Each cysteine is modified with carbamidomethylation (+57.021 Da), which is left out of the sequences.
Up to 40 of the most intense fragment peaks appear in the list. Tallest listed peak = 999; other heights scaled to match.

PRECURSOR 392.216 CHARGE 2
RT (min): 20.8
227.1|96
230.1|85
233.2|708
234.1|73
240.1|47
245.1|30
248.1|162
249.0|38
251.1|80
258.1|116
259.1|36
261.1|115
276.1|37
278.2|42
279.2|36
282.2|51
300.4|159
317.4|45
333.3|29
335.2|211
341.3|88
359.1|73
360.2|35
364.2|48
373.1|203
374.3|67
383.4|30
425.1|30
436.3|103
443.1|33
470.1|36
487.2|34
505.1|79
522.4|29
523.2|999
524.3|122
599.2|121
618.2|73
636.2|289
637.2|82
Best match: FLSTSTK (confidence 99%)
Formula: C35H58N8O12
Calculated mass: 782.4174 Da
Explained intensity: 62%
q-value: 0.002
Taxon: Bacillus subtilis
Order not shown by the fragments: T6-K7
Peak identities: y2-H2O at 230.1 | a2 at 233.2 | y2 at 248.1 | b2 at 261.1 | y3 at 335.2 | y4 at 436.3 | y5 at 523.2 | y5 iso1 at 524.3 | y6-H2O at 618.2 | y6 at 636.2 | y6 iso1 at 637.2

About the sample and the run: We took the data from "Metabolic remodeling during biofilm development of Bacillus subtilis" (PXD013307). Source species: Bacillus subtilis subsp. subtilis NCIB 3610 = ATCC 6051 = DSM 10. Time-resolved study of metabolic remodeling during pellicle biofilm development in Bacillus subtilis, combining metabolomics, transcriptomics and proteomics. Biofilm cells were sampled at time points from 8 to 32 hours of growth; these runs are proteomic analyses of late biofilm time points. Experimental condition: strain: NCIB 3610; material: pellicle biofilm cells; time: 32 h. Protein cleavage by trypsin. The spectra were recorded with HCD fragmentation. Expect fragment mass errors of up to 0.5 m/z.